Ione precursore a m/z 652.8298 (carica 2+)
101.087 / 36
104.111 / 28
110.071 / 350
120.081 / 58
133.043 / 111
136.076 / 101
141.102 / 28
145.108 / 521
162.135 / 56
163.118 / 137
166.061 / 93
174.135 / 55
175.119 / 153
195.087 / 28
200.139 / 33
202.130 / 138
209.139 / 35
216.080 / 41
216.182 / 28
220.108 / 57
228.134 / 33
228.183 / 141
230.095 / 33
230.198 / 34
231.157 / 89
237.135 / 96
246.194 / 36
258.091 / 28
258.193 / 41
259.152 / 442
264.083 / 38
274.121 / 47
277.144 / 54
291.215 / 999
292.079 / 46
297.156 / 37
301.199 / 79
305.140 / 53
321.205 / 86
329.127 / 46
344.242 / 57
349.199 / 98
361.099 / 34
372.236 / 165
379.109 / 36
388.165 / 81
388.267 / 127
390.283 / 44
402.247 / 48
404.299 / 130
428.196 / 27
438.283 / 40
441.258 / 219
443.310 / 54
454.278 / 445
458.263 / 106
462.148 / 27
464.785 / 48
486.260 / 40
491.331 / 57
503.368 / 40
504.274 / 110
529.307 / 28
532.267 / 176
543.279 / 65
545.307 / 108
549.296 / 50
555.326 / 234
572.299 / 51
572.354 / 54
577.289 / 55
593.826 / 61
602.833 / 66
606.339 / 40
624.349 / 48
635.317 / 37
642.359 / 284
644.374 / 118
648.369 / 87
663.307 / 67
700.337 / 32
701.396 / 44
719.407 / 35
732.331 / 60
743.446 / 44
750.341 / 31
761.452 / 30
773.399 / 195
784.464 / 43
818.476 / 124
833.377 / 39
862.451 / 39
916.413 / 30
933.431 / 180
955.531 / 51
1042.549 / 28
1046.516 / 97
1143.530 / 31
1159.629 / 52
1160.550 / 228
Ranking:
1. (+144.10)-NLC(+57.02)MSTYK(+144.10) (0.99)
Mods: an iTRAQ 4-plex tag on the N-terminus, carbamidomethylation on C3 and an iTRAQ 4-plex tag on K8 | Elemental formula: C50[13C]6H93N13[15N]2O16S2 | Theoretical neutral mass: 1303.6508 Da | Precursor error: -4.4 ppm | Share of listed intensity explained: 49% | Bond coverage: 7 of 7
Fragment matches:
- Imm-C(cam), 133.04
- Imm-Y, 136.08
- cleaved tag, 145.11
- a1, 231.16
- b1, 259.15
- internal C(+57.02)M-CO, 264.08
- internal LC(+57.02), 274.12
- y1, 291.22
- internal C(+57.02)M, 292.08
- a2, 344.24
- internal C(+57.02)MS-H2O, 361.10
- b2, 372.24
- internal C(+57.02)MS, 379.11
- y2, 454.28
- a3, 504.27
- b3, 532.27
- y3, 555.33
- y4-H2O, 624.35
- a4, 635.32
- y4, 642.36
- b4, 663.31
- b5-H2O, 732.33
- b5, 750.34
- y5, 773.40
- b6-H2O, 833.38
- y6, 933.43
- y7, 1046.52

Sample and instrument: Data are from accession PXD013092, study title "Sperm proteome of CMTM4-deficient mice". The analysed material came from Mus musculus. Recorded for this sample: material: sperm; itraq mix: Cmtm4 knockout and wild type. Protease for the digest: trypsin. Mass spectrometer: Q Exactive.